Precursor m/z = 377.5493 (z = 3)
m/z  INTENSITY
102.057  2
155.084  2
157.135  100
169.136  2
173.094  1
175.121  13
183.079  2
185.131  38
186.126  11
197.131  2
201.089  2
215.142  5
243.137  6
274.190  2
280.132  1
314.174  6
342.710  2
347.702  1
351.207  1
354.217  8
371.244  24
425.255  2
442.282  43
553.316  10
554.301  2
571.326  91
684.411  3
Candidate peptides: no reliable match
Observed mass: 1129.626 Da

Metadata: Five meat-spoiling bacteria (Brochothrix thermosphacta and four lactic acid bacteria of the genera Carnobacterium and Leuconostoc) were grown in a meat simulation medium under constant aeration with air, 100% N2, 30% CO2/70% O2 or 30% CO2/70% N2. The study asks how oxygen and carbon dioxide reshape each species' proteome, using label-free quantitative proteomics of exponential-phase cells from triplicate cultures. Proteins were proteolysed with trypsin. The measurements used Q Exactive HF-X as the mass spectrometer and HCD for fragmentation.